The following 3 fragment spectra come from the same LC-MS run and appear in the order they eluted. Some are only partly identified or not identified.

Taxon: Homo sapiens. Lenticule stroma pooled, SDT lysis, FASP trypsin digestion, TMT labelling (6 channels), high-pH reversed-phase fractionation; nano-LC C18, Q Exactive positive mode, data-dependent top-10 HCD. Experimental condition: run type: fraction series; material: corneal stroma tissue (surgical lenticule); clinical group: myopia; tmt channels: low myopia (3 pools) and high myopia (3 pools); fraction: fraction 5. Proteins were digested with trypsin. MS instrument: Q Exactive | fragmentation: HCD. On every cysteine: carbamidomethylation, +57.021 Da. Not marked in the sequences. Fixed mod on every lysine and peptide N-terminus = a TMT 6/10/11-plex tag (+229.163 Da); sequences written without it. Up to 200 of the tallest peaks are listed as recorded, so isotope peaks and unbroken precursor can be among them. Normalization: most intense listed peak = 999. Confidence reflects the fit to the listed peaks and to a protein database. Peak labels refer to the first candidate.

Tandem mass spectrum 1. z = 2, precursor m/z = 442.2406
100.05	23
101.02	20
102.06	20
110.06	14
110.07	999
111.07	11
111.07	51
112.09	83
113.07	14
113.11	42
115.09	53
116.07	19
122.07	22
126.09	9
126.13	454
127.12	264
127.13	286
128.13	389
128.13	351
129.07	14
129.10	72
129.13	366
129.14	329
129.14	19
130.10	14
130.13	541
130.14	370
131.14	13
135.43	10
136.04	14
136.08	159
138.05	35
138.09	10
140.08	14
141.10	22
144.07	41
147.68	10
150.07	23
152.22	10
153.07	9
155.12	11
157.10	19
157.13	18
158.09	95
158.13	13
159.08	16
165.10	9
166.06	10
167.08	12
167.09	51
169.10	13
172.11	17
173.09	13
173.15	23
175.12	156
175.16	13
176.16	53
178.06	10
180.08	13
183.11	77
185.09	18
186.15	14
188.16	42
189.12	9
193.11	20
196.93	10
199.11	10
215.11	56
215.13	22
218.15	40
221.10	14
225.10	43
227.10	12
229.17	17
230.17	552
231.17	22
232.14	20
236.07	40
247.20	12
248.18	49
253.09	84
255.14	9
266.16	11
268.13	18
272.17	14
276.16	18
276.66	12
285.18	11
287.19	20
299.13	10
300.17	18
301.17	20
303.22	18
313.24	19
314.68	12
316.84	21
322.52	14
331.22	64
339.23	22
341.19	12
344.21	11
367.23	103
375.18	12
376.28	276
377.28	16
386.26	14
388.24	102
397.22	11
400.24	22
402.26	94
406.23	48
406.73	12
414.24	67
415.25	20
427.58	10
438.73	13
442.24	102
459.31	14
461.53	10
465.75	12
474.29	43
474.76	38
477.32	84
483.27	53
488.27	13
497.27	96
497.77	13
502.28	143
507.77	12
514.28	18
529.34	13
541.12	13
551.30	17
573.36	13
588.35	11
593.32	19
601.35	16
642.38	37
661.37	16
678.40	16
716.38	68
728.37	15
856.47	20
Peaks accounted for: no ion series assigned
Peptide call: none found

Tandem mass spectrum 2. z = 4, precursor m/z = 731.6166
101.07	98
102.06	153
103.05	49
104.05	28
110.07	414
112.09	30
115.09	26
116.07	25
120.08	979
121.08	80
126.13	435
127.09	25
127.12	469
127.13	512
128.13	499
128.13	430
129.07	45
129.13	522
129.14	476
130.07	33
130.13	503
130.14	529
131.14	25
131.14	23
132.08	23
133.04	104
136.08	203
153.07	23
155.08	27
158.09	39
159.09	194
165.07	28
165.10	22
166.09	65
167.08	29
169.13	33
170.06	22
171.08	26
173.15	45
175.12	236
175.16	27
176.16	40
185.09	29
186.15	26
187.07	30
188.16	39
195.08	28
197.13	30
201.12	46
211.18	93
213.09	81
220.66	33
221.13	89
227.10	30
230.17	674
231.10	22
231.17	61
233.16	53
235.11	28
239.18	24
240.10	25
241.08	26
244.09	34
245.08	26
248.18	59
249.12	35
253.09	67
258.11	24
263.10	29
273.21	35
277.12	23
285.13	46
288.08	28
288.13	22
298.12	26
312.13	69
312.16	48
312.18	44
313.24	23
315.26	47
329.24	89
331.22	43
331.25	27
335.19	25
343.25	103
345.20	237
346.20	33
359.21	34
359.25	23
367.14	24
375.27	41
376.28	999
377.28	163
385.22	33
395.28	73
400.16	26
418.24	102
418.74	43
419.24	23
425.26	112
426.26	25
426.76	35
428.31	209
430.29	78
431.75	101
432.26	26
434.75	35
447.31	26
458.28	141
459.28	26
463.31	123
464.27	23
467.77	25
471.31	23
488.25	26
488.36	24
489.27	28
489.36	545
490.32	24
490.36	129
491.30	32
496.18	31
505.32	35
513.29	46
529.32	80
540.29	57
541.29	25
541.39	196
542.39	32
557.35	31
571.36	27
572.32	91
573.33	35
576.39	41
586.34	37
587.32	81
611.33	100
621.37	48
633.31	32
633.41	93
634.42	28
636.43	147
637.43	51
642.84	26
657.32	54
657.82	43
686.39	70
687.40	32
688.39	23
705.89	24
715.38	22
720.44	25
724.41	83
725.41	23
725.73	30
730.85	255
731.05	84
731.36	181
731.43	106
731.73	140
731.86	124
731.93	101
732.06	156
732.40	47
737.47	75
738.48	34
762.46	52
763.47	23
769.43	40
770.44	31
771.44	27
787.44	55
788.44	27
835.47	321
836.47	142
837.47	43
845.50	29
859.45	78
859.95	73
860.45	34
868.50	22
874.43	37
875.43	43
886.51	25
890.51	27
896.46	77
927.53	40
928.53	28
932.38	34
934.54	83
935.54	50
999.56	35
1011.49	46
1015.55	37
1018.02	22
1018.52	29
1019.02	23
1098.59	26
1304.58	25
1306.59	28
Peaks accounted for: no ion series assigned
Peptide call: no confident match

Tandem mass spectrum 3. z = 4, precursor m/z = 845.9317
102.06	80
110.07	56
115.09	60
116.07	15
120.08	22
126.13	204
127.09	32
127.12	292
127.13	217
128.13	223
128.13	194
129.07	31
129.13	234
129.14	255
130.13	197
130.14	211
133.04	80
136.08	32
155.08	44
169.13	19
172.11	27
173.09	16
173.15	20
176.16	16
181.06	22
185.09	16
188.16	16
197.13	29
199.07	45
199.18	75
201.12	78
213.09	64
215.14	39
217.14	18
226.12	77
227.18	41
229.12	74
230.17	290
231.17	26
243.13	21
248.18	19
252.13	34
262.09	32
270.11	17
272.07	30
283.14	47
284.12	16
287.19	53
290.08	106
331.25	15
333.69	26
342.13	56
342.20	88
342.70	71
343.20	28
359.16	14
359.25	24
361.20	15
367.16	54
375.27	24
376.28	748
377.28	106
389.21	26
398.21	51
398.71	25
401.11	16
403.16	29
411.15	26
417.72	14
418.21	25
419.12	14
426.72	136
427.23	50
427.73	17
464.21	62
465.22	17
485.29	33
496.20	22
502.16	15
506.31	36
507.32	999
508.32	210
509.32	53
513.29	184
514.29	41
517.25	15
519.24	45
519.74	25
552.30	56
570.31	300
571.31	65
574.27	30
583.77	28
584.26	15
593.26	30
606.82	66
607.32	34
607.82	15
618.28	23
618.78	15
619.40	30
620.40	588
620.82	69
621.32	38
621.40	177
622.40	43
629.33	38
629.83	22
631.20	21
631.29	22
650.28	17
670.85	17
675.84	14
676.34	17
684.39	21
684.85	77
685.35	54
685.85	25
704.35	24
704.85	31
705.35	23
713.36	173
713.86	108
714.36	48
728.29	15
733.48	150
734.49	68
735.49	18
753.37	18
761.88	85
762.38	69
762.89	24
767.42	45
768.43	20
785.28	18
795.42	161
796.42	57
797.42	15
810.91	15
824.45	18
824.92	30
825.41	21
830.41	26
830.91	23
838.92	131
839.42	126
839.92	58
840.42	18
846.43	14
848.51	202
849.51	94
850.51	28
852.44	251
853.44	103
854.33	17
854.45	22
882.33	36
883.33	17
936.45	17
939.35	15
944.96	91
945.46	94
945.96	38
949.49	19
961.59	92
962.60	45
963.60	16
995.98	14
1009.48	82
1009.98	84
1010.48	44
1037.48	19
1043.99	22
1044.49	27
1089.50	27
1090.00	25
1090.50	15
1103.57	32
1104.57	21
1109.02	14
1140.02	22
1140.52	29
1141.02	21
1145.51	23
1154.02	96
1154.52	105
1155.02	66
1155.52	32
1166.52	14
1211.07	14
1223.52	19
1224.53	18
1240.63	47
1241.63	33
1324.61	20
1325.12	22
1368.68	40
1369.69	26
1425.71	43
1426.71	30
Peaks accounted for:
m/z 376.28: y1+
m/z 507.32: y2+
m/z 620.40: y3+
m/z 733.48: y4+
m/z 848.51: y5+
m/z 961.59: y6+
m/z 287.19: b1+
m/z 513.29: b3+
m/z 570.31: b4+
m/z 795.42: b6+
m/z 852.44: b7+
m/z 949.49: b8+
m/z 1103.57: b10+
m/z 1240.63: b11+
m/z 620.82: b11++
m/z 1368.68: b12+
m/z 684.85: b12++
m/z 1425.71: b13+
m/z 713.36: b13++
m/z 761.88: b14++
m/z 838.92: b16++
m/z 944.96: b18++
m/z 1009.48: b19++
m/z 1089.50: b20++
m/z 1154.02: b21++
m/z 1324.61: b24++
m/z 359.25: y1-NH3+
m/z 552.30: b4-H2O+
m/z 675.84: b12-H2O++
m/z 676.34: b12-NH3++
m/z 704.35: b13-H2O++
m/z 704.85: b13-NH3++
m/z 753.37: b14-NH3++
m/z 830.41: b16-NH3++
m/z 936.45: b18-NH3++
m/z 1145.51: b21-NH3++
m/z 485.29: a3+
m/z 767.42: a6+
m/z 824.45: a7+
m/z 127.09: GP-CO internal
m/z 155.08: GP internal
m/z 185.09: PD-CO internal
m/z 199.18: IL-CO internal
m/z 201.12: LD-CO internal
m/z 213.09: PD internal
m/z 215.14: EI-CO internal
m/z 226.12: PQ internal
m/z 227.18: IL internal
m/z 229.12: LD internal
m/z 243.13: EI internal
m/z 252.13: GPP internal
m/z 262.09: EC-CO internal
m/z 270.11: GPD internal
m/z 272.07: EC-H2O internal
m/z 283.14: GPQ internal
m/z 284.12: PEG internal
m/z 290.08: EC internal
m/z 342.13: PDE internal
m/z 342.20: ILD internal
m/z 367.16: PGPD internal
m/z 401.11: ECE-H2O internal
m/z 403.16: CEI internal
m/z 419.12: ECE internal
m/z 464.21: PPGPD internal
m/z 496.20: PGPDE internal
m/z 502.16: PDEC internal
m/z 517.25: PPGHQ internal
m/z 574.27: PPGHQG internal
m/z 593.26: PPGPDE internal
m/z 631.20: PDECE internal
m/z 102.06: Imm-E
m/z 110.07: Imm-H
m/z 133.04: Imm-C(cam)
m/z 230.17: cleaved tag
m/z 126.13: tag reporter
m/z 127.12: tag reporter
m/z 127.13: tag reporter
m/z 128.13: tag reporter
m/z 128.13: tag reporter
m/z 129.13: tag reporter
m/z 129.14: tag reporter
m/z 130.13: tag reporter
m/z 130.14: tag reporter
m/z 231.17: cleaved tag 13C
m/z 377.28: y1+ 13C
m/z 465.22: PPGPD internal 13C
m/z 508.32: y2+ 13C
m/z 514.29: b3+ 13C
m/z 571.31: b4+ 13C
m/z 621.32: b11++ 13C
m/z 621.40: y3+ 13C
m/z 622.40: y3+ 13C2
m/z 685.35: b12++ 13C
m/z 685.85: b12++ 13C2
m/z 705.35: b13-NH3++ 13C
m/z 713.86: b13++ 13C
m/z 714.36: b13++ 13C2
m/z 734.49: y4+ 13C
m/z 735.49: y4+ 13C2
m/z 762.38: b14++ 13C
m/z 762.89: b14++ 13C2
m/z 768.43: a6+ 13C
m/z 796.42: b6+ 13C
m/z 797.42: b6+ 13C2
m/z 830.91: b16-NH3++ 13C
m/z 839.42: b16++ 13C
m/z 839.92: b16++ 13C2
m/z 840.42: b16++ 13C3
m/z 849.51: y5+ 13C
m/z 850.51: y5+ 13C2
m/z 853.44: b7+ 13C
m/z 854.45: b7+ 13C2
m/z 945.46: b18++ 13C
m/z 945.96: b18++ 13C2
m/z 962.60: y6+ 13C
m/z 963.60: y6+ 13C2
m/z 1009.98: b19++ 13C
m/z 1010.48: b19++ 13C2
m/z 1090.00: b20++ 13C
m/z 1090.50: b20++ 13C2
m/z 1104.57: b10+ 13C
m/z 1154.52: b21++ 13C
m/z 1155.02: b21++ 13C2
m/z 1155.52: b21++ 13C3
m/z 1241.63: b11+ 13C
m/z 1325.12: b24++ 13C
m/z 1369.69: b12+ 13C
m/z 1426.71: b13+ 13C
Peptide call: GPEGPQGPPGHQGPPGPDECEILDIIMK [confident]
Chemical formula: C142[13C]8H236N36[15N]2O46S2; Precursor error: +0.9 ppm; Intensity explained: 86%